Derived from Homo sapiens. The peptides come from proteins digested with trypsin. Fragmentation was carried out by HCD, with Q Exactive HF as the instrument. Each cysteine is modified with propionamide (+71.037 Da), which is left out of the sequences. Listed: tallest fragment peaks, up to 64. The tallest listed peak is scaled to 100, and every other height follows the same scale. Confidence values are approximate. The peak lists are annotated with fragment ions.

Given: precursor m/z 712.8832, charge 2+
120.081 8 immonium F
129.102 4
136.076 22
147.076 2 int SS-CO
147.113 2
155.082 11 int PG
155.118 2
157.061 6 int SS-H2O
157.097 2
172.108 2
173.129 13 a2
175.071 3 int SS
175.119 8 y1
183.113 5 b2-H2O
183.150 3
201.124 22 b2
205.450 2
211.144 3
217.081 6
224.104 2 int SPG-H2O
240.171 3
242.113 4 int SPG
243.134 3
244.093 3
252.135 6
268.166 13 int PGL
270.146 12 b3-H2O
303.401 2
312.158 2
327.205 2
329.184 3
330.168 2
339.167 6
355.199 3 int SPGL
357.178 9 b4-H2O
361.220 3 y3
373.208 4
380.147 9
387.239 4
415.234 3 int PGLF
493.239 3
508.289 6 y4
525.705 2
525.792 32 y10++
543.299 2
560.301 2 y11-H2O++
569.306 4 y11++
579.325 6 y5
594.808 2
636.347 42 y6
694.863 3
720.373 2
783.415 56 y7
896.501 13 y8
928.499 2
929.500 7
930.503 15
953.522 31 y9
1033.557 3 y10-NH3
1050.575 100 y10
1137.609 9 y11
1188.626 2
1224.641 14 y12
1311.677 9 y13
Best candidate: LSSSPGLFGAFSVR
Confidence: 0.99
PTMs: none
Formula: C65H101N17O19
Calculated monoisotopic mass: 1423.7460 Da
Mass error: +4.1 ppm
Explained intensity: 77%
Bond coverage: 12 of 13
From protein: Regulation of nuclear pre-mRNA domain-containing protein 2 (RPRD2, Q5VT52)
Organism: Homo sapiens
Observed mass: 1423.752 Da
Order not shown by the fragments: S12-V13